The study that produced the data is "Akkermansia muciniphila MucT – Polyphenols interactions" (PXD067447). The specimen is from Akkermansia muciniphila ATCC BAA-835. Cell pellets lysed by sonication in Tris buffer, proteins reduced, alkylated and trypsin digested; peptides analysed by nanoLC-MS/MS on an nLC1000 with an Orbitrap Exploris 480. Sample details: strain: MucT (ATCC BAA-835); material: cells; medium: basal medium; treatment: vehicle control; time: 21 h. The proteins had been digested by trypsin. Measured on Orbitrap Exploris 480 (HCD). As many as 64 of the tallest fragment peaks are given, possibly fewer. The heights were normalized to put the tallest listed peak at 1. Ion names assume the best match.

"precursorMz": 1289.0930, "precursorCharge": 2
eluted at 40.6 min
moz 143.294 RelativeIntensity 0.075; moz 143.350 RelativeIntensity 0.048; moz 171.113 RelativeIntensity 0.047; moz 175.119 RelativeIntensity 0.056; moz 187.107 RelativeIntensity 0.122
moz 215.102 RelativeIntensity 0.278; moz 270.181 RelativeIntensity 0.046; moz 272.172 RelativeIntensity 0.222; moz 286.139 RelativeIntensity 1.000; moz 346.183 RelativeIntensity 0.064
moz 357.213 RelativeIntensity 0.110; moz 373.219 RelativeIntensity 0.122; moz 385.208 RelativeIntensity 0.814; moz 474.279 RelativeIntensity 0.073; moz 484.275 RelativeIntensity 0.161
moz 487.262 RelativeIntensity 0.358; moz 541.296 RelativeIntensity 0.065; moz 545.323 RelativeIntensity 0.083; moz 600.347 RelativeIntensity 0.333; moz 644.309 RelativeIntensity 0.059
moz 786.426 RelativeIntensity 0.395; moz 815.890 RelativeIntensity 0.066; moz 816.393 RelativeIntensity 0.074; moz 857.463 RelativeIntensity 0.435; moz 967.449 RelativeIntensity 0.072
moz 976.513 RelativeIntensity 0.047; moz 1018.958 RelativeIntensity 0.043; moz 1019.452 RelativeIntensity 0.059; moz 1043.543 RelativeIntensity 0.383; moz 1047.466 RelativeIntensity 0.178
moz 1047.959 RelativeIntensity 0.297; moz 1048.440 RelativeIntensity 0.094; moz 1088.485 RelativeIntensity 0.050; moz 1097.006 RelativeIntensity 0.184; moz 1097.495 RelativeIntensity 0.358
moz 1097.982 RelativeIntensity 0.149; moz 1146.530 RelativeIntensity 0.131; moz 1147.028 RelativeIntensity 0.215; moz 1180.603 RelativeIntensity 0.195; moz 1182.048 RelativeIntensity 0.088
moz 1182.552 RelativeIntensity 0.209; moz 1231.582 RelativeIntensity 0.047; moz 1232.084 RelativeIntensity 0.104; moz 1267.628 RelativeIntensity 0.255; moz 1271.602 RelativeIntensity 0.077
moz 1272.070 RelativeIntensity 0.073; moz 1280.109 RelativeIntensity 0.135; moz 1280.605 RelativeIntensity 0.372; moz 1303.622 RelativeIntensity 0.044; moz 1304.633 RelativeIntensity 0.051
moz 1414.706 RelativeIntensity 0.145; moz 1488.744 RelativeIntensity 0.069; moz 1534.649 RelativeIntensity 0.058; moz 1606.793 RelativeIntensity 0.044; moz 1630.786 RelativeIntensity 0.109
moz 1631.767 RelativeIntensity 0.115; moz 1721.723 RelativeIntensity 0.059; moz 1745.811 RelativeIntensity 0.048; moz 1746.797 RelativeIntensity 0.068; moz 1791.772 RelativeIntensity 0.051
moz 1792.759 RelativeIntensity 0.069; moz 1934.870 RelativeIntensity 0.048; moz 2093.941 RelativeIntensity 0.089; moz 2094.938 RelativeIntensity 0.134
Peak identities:
b3: 286.14
b4: 385.21
y7: 857.46
y6: 786.43
y8: 1043.54
y4: 487.26
y5: 600.35
y18^2+ 13C: 1047.96
b2: 215.10
y10: 1267.63
y2: 272.17
y20^2+ 13C: 1147.03
y21^2+ 13C: 1182.55
y9: 1180.60
y18^2+: 1047.47
b5: 484.28
y11: 1414.71
y20^2+: 1146.53
a2: 187.11
y3: 373.22
a4: 357.21
y13: 1630.79
y22^2+ 13C: 1232.08
y21^2+: 1182.05
y13^2+ 13C: 816.39
y16^2+: 967.45
y13^2+: 815.89
b6: 541.30
y17^2+ 13C: 1019.45
b7: 644.31
b15: 1534.65
y1: 175.12
b17: 1791.77
y19-17^2+: 1088.49
y14: 1745.81
y22^2+: 1231.58
int. VA: 171.11
int. VAV: 270.18
y17^2+: 1018.96
Ranked matches:
1) DVAVVGCSTDSEFSHWAWINTPR - 0.99
Theoretical neutral mass: 2576.1754 Da
Precursor error: -1.5 ppm
Share of listed intensity explained: 74%
Organism: Akkermansia muciniphila
Neutral mass: 2576.171 Da